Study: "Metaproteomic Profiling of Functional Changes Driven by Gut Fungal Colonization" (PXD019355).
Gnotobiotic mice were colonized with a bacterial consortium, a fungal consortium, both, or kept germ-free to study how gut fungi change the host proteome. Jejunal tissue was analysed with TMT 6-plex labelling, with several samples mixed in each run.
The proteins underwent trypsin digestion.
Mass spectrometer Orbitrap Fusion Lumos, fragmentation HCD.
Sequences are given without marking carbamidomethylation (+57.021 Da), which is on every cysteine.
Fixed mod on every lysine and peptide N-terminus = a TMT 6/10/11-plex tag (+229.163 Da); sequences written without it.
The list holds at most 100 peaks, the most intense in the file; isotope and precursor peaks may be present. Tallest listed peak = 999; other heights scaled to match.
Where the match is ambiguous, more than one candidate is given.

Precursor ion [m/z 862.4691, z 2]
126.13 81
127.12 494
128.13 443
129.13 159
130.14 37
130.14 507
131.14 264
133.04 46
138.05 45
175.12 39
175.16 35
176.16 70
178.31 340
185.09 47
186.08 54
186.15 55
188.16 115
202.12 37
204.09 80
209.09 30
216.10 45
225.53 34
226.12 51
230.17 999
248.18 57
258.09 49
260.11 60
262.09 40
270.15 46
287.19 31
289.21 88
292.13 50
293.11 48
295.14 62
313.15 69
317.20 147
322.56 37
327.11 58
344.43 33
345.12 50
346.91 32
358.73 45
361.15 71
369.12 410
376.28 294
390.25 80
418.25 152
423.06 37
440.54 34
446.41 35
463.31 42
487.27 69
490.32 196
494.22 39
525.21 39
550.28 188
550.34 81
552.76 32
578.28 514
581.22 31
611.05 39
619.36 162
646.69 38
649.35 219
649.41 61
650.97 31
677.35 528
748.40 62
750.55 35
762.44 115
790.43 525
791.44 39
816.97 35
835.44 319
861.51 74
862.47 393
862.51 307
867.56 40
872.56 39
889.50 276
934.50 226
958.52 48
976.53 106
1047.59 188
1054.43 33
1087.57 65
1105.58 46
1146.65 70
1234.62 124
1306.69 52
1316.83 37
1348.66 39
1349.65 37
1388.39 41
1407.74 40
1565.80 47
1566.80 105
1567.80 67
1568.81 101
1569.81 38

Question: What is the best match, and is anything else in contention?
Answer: STCVLVSEENK
Reliability: high, 99%

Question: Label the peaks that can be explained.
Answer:
- reporter, 126.13
- reporter, 127.12
- reporter, 128.13
- reporter, 129.13
- reporter, 130.14
- reporter, 130.14
- reporter, 131.14
- immonium C(cam), 133.04
- whole tag, 230.17
- CV internal, 260.11
- TC internal, 262.09
- a1, 289.21
- b1, 317.20
- TCV internal, 361.15
- y1, 376.28
- a2, 390.25
- b2, 418.25
- y2, 490.32
- a3, 550.28
- b3, 578.28
- y3, 619.36
- a4, 649.35
- b4, 677.35
- y4, 748.40
- a5, 762.44
- b5, 790.43
- b5 isotope, 791.44
- y5, 835.44
- a6, 861.51
- precursor++, 862.47
- b6, 889.50
- y6, 934.50
- b7-H2O, 958.52
- b7, 976.53
- y7, 1047.59
- b8-H2O, 1087.57
- b8, 1105.58
- y8, 1146.65
- b9, 1234.62
- y9, 1306.69
- b10, 1348.66
- y10, 1407.74

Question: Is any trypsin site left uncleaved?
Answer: None present.

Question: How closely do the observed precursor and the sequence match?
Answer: The theoretical value, m/z 862.4687, yields a relative error of +0.5 ppm.

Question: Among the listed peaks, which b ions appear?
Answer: b1, b2, b3, b4, b5, b6, b7, b8, b9 and b10.

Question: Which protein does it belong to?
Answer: Fructose-1,6-bisphosphatase isozyme 2 (Fbp2, P70695), residues 91 to 101.